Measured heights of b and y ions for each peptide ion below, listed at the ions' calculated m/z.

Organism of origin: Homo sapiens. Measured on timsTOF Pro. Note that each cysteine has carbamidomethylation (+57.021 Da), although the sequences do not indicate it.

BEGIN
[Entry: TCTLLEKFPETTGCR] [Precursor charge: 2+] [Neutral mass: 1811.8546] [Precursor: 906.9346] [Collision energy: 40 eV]
363.133(48) "b3"
392.171(42) "y3"
476.217(28) "b4"
493.219(61) "y4"
589.301(76) "b5"
594.266(32) "y5"
718.344(13) "b6"
820.362(100) "y7"
967.430(77) "y8"
993.507(34) "b8"
1095.525(70) "y9"
1219.603(13) "b10"
1224.568(14) "y10"
1320.650(62) "b11"
1337.652(13) "y11"
1450.736(69) "y12"
1551.784(61) "y13"
1638.750(66) "b14"
END

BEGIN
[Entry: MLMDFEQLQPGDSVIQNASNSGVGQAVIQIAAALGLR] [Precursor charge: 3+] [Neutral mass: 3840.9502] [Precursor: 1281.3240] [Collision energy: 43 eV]
345.224(57) "y3"
529.346(40) "y5"
600.383(89) "y6"
671.420(28) "y7"
784.504(79) "y8"
912.562(29) "y9"
1008.453(32) "b8"
1025.647(28) "y10"
1069.587(13) "y22^2"
1124.715(43) "y11"
1126.130(71) "y23^2"
1136.511(55) "b9"
1195.752(45) "y12"
1353.730(47) "y28^2"
1380.832(31) "y14"
1417.760(100) "y29^2"
1591.713(65) "b14"
END

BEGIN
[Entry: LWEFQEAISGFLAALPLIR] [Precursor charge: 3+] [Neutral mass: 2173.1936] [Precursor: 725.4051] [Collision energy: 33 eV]
288.203(32) "y2"
300.171(91) "b2"
498.340(80) "y4"
611.424(47) "y5"
682.461(26) "y6"
753.498(100) "y7"
833.383(24) "b6"
866.582(59) "y8"
904.420(30) "b7"
1017.504(61) "b8"
1104.536(45) "b9"
1161.557(12) "b10"
1308.626(14) "b11"
1563.784(30) "b14"
END

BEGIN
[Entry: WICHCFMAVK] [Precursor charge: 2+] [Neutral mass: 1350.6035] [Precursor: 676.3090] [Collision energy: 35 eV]
246.181(66) "y2"
448.259(19) "y4"
460.201(10) "b3"
595.327(18) "y5"
597.260(23) "b4"
755.358(22) "y6"
757.291(100) "b5"
892.417(22) "y7"
904.359(9) "b6"
1035.400(22) "b7"
1052.447(33) "y8"
1106.437(18) "b8"
1165.531(17) "y9"
END

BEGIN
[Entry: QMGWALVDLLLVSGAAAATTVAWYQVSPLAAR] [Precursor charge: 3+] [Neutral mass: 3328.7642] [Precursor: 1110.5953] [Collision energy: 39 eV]
317.193(23) "y3"
527.330(100) "y5"
574.244(30) "b5"
614.362(53) "y6"
687.328(21) "b6"
713.430(12) "y7"
731.396(19) "y13^2"
841.489(14) "y8"
1004.552(9) "y9"
1014.508(4) "b9"
1102.097(11) "y22^2"
1127.592(4) "b10"
1190.632(33) "y10"
1240.676(8) "b11"
1261.669(9) "y11"
1339.744(11) "b12"
1360.737(4) "y12"
1426.776(20) "b13"
1461.785(8) "y13"
1562.833(22) "y14"
END

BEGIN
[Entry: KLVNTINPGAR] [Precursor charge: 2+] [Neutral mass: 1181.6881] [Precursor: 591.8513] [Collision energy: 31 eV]
242.186(32) "b2"
341.255(54) "b3"
400.230(74) "y4"
455.298(22) "b4"
514.273(58) "y5"
556.345(27) "b5"
627.357(100) "y6"
728.405(37) "y7"
783.472(48) "b7"
842.448(47) "y8"
941.516(30) "y9"
1054.600(56) "y10"
END

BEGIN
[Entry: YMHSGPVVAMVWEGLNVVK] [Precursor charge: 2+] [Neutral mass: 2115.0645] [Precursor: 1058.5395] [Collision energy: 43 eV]
432.170(39) "b3"
459.293(60) "y4"
519.202(66) "b4"
576.224(100) "b5"
758.441(46) "y7"
871.413(70) "b8"
942.450(31) "b9"
1174.629(15) "y10"
1245.666(13) "y11"
1487.681(13) "b13"
END

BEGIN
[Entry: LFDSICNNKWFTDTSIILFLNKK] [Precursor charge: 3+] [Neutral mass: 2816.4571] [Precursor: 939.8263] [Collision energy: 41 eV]
438.289(63) "y7^2"
463.219(85) "b4"
502.335(28) "y4"
576.303(56) "b5"
588.871(61) "y10^2"
639.800(63) "b10^2"
649.403(30) "y5"
762.487(97) "y6"
850.376(35) "b7"
863.482(94) "y14^2"
875.571(75) "y7"
984.551(68) "y16^2"
988.655(75) "y8"
1041.573(62) "y17^2"
1075.687(61) "y9"
1092.514(39) "b9"
1121.588(61) "y18^2"
1158.572(31) "b19^2"
1176.735(28) "y10"
1178.130(59) "y19^2"
1278.594(51) "b10"
1279.160(100) "y21^2"
1291.762(17) "y11"
1352.694(37) "y22^2"
END

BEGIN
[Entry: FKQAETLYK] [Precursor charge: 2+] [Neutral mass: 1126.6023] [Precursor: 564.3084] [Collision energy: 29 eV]
276.171(100) "b2"
310.176(48) "y2"
404.229(32) "b3"
475.266(33) "b4"
524.308(57) "y4"
604.309(31) "b5"
705.357(7) "b6"
724.388(39) "y6"
818.441(37) "b7"
852.446(81) "y7"
END

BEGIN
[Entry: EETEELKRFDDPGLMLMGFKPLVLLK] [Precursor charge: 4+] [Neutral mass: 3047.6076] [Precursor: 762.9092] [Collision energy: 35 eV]
260.197(42) "y2"
373.281(34) "y3"
472.349(50) "y4"
479.328(100) "y8^2"
507.839(46) "y9^2"
639.304(38) "b10^2"
682.486(73) "y6"
695.422(55) "y12^2"
773.855(41) "b13^2"
780.474(32) "y14^2"
810.581(33) "y7"
886.514(32) "y16^2"
1014.671(65) "y9"
1120.024(36) "b19^2"
1145.712(9) "y10"
1162.574(21) "b9"
1184.072(42) "b20^2"
1280.723(22) "y22^2"
1338.674(31) "b23^2"
1389.836(9) "y12"
1392.628(10) "b11"
1546.702(18) "b13"
END

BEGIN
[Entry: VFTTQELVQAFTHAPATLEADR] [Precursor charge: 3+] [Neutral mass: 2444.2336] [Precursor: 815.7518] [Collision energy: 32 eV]
247.144(34) "b2"
348.192(39) "b3"
436.727(70) "y8^2"
472.246(38) "y9^2"
490.226(50) "y4"
540.775(48) "y10^2"
577.298(30) "b5"
591.299(100) "y11^2"
603.310(56) "y5"
664.833(38) "y12^2"
700.352(43) "y13^2"
704.357(8) "y6"
706.341(34) "b6"
751.886(48) "b13^2"
764.381(29) "y14^2"
775.394(22) "y7"
813.915(20) "y15^2"
819.425(23) "b7"
870.457(70) "y16^2"
871.449(50) "b16^2"
872.447(21) "y8"
918.493(34) "b8"
934.979(52) "y17^2"
943.484(40) "y9"
999.008(50) "y18^2"
1049.532(83) "y19^2"
1100.056(47) "y20^2"
1117.589(15) "b10"
1136.068(7) "b21^2"
1173.590(24) "y21^2"
1264.657(24) "b11"
1527.755(23) "y14"
END